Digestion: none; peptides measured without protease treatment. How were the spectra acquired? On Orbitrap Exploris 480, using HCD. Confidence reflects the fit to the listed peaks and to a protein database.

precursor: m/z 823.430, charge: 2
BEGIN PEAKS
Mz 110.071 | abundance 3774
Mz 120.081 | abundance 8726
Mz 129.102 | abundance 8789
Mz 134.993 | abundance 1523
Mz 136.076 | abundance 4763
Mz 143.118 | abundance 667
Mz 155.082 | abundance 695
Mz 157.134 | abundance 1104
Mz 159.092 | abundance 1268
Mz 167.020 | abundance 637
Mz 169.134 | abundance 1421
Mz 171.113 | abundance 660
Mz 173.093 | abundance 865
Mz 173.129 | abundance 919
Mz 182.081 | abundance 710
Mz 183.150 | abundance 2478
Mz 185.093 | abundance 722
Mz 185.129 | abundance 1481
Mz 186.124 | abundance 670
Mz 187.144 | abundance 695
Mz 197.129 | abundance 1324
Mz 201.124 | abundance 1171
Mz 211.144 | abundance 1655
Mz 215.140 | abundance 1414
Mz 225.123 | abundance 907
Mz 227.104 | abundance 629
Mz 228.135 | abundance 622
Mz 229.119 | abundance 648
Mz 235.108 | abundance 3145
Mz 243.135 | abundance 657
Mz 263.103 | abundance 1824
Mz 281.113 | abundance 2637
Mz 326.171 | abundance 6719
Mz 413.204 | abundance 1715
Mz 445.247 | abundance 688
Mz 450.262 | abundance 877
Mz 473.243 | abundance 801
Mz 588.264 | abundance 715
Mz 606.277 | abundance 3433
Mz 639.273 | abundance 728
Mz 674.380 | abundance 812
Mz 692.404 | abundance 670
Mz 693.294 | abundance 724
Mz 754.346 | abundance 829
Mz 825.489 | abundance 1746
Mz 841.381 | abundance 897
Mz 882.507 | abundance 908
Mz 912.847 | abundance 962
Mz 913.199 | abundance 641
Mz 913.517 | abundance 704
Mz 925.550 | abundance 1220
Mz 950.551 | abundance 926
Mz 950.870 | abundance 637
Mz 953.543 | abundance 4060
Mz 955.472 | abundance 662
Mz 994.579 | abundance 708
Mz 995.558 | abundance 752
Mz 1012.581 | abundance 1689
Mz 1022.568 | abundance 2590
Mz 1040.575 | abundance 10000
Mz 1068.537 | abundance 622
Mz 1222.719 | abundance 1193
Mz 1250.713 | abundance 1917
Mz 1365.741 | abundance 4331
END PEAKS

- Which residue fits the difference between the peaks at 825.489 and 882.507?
  The difference is 57.018, which corresponds to glycine (G), residue mass 57.021.

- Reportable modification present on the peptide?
  No reportable modification.

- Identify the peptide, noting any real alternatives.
  LALLREEGASPLDFD
Chance of being right: 0.90
Competing matches: none found

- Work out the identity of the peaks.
  120.081 [imm(F)]; 157.134 [a2]; 183.150 [internal-PL-CO]; 185.093 [internal-SP]; 185.129 [b2]; 201.124 [internal-LD-CO]; 211.144 [internal-PL]; 229.119 [internal-LD]; 263.103 [y2-H2O]; 281.113 [y2]; 326.171 [internal-PLD]; 413.204 [internal-SPLD]; 473.243 [internal-PLDF]; 588.264 [y5-H2O]; 606.277 [y5]; 825.489 [b7]; 882.507 [b8]; 925.550 [a9]; 953.543 [b9]; 1012.581 [a10]; 1022.568 [b10-H2O]; 1040.575 [b10]; 1222.719 [a12]; 1250.713 [b12]; 1365.741 [b13]

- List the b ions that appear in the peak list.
  b2, b7, b8, b9, b10, b12 and b13.

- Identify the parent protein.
  Vesicle-fusing ATPase (NSF, P46459, Homo sapiens), residues 730 to 744.